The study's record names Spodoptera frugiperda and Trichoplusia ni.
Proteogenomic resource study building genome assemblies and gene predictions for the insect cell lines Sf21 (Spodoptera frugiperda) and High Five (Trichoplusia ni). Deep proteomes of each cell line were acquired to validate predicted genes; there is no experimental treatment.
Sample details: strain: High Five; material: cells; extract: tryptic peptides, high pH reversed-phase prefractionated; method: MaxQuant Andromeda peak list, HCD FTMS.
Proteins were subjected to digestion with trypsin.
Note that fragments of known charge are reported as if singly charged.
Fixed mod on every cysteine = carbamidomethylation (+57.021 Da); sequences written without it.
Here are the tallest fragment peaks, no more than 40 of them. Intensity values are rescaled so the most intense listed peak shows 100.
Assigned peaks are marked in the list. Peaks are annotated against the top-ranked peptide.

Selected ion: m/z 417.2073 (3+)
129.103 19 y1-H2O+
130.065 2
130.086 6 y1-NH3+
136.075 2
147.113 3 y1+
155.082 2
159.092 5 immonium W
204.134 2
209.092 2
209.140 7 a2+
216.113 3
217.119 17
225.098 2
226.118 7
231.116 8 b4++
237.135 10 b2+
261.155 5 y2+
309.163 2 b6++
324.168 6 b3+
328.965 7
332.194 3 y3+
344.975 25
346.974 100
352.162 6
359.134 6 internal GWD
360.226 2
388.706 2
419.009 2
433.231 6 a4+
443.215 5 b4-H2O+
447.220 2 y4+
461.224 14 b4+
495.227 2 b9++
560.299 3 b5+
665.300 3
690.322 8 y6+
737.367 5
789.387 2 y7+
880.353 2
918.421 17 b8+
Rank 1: HVSHVGWDANK (secure)
Modifications: none; Formula: C55H80N18O16; Bond coverage: 9 of 10; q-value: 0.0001; From protein: Neural Wiskott-Aldrich syndrome protein-like (LOC113493049, A0A7E5VEB5); Position in protein: 223-233; Precursor neutral mass: 1248.600 Da